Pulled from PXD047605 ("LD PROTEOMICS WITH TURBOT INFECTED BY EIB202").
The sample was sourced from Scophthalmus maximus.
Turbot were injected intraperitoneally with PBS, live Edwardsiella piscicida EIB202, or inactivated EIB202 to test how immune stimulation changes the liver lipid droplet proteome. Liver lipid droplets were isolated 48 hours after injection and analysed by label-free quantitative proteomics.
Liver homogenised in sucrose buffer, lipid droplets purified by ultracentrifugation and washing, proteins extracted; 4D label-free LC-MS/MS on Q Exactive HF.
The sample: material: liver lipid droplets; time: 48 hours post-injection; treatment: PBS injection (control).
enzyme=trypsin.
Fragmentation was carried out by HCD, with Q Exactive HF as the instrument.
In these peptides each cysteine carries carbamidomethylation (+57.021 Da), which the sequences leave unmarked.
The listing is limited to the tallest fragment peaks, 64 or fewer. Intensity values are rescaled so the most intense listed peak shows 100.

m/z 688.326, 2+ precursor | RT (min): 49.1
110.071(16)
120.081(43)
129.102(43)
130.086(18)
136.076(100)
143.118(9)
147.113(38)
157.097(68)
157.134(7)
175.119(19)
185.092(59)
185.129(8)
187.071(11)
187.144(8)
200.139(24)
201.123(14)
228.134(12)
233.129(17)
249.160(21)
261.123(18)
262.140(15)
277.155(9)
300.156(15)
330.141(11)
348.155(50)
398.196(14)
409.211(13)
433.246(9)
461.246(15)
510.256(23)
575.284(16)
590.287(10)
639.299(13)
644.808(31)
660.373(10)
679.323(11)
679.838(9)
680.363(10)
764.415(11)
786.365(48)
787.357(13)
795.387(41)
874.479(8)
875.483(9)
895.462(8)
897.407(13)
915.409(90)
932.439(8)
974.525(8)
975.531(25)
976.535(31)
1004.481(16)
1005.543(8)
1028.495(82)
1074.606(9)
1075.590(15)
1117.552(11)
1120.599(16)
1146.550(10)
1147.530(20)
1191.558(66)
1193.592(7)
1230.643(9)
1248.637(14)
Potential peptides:
1. SPYLEFETFDK - firm, 99%
Modifications: none | Theoretical neutral mass: 1374.6343 Da | Bond coverage: 10 of 10
Peak identities:
136.076 → immonium Y
915.409 → y7
1028.495 → y8
157.097 → a2
1191.558 → y9
185.092 → b2
348.155 → b3
786.365 → y6
120.081 → immonium F
129.102 → y1-H2O
147.113 → y1
644.808 → y10++
510.256 → y4
249.160 → internal YL-CO
261.123 → internal PY
130.086 → y1-NH3
233.129 → internal PY-CO
262.140 → y2
897.407 → y7-H2O
409.211 → y3
639.299 → y5
330.141 → b3-H2O
679.323 → precursor-H2O++
590.287 → b5
277.155 → internal YL